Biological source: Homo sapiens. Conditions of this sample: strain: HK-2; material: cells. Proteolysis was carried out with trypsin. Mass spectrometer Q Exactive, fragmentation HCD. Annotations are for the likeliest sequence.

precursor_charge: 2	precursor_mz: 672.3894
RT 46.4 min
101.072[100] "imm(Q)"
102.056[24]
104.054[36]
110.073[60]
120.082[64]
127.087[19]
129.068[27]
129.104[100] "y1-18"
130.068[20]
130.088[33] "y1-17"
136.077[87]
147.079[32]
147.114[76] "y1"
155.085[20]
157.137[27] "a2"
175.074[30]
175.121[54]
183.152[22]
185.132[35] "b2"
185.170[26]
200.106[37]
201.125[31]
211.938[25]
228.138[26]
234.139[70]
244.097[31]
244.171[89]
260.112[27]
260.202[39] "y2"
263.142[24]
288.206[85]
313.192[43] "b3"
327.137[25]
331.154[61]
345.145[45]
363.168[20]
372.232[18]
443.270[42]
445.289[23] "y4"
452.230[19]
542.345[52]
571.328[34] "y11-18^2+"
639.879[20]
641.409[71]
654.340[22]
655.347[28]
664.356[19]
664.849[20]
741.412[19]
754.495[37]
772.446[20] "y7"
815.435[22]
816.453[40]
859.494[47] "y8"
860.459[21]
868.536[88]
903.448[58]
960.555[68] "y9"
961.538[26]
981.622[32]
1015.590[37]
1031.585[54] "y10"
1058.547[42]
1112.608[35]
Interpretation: LAQATSDLVNAIK
Posterior probability: 99%
Other candidates: nothing close
Modified residues: none
Molecular formula: C58H102N16O20
Mass error: +13.8 ppm
Matched intensity: 27%
Backbone bonds with an ion: 8 of 12
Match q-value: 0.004
Protein match: Talin-1 (TLN1, Q9Y490)
Residues: 829-841
Organism: Homo sapiens
Observed mass: 1342.764 Da
Peptide ends: one end was not made by the enzyme
Stretches of unproven order: L1-A2, D7-V9, N10-A11